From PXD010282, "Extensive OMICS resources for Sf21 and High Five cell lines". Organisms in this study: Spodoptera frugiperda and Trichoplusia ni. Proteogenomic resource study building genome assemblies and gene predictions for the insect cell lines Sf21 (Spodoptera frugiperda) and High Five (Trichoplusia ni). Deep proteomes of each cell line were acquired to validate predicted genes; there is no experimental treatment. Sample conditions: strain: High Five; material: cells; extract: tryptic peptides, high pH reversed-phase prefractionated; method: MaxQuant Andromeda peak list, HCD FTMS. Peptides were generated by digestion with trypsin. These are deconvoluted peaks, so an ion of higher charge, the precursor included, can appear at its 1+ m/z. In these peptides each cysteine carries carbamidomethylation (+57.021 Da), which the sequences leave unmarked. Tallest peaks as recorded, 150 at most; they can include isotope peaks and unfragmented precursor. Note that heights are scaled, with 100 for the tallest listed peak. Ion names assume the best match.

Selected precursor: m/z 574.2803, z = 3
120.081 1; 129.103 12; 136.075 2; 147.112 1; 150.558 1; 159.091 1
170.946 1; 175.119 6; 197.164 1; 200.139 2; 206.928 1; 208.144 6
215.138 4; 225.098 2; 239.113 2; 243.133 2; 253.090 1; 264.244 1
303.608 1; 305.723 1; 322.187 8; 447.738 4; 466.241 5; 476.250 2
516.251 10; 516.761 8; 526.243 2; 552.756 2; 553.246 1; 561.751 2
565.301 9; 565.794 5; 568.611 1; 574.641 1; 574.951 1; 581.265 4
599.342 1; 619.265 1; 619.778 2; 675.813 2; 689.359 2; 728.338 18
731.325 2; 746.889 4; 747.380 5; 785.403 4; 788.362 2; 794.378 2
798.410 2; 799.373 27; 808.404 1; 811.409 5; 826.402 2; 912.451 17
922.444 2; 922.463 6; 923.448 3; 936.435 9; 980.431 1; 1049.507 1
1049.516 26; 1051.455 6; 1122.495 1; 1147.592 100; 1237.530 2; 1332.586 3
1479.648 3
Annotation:
175.12 y1
466.24 y3
581.27 y4
728.34 y5
799.37 y6
936.44 y7
1051.46 y8
1122.50 y9
561.75 y9 2+
1237.53 y10
619.27 y10 2+
675.81 y11 2+
1479.65 y12
599.34 b5
785.40 b7
922.46 b8
1332.59 y11-H2O
731.33 y12-H2O 2+
788.36 y13-NH3 2+
568.61 p-NH3 3+
120.08 imm. F
136.08 imm. Y
Interpretation: KLEIDAN[Deamidated]HAFDQYR 0.99
Modified residues: deamidation on N7
Molecular formula: C76H113N21O25
Theoretical neutral mass: 1719.8216 Da
Explained intensity: 29%
Bond coverage: 11 of 13
Observed mass: 1719.819 Da
Residues whose order the peaks leave open: K1-L2, Q12-Y13